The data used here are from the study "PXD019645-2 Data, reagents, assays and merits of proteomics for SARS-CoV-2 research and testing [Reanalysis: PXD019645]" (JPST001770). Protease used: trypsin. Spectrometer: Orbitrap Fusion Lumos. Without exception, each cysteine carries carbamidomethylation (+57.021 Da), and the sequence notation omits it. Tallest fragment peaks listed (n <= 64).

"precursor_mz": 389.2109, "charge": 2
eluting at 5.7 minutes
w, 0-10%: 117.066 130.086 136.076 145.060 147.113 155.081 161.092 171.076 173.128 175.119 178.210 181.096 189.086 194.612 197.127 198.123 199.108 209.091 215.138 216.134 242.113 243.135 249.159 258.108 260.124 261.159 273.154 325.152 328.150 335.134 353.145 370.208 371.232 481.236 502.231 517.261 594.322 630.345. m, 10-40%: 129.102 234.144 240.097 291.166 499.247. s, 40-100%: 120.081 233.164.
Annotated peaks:
117.066	int GS-CO
120.081	Imm-F
129.102	y1-H2O
130.086	y1-NH3
145.060	int GS
147.113	y1
155.081	int PG
194.612	y4++
215.138	int LE-CO
216.134	y2-H2O
233.164	a2
234.144	y2
242.113	int PGS
243.135	int LE
261.159	b2
273.154	y3-H2O
291.166	y3
370.208	y4-H2O
499.247	y5-H2O
517.261	y5
630.345	y6
Proposed sequence: FLEPGSK, 99%
Modifications: none | Monoisotopic mass: 776.4069 Da | Share of listed intensity explained: 81% | Bond coverage: 6 of 6